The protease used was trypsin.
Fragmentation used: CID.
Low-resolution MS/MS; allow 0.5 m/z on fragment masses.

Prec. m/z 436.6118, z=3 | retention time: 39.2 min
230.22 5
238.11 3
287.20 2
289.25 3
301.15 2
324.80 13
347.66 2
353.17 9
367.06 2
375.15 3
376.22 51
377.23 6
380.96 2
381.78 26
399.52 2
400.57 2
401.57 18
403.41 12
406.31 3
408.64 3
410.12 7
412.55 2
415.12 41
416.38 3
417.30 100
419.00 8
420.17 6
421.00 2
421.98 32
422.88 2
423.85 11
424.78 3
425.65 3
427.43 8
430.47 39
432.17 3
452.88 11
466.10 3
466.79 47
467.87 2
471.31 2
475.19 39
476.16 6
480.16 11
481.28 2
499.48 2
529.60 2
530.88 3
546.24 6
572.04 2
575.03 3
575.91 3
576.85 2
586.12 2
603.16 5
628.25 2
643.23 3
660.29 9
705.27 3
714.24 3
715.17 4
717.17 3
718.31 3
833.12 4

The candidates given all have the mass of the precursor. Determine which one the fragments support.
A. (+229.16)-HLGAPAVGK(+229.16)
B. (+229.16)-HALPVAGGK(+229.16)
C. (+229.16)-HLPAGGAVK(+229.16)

It's C: (+229.16)-HLPAGGAVK(+229.16).

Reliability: near certain, 99%
Peak labels:
b4 2+	324.80
b5 2+	353.17
b1	367.06
y1	376.22
y1 isotope	377.23
b6 2+	381.78
y7 2+	415.12
b7 2+	417.30
precursor-H2O 3+	430.47
b8 2+	466.79
y8 2+	471.31
y2	475.19
y2 isotope	476.16
b2	480.16
b2 isotope	481.28
y3	546.24
y5	660.29
b5	705.27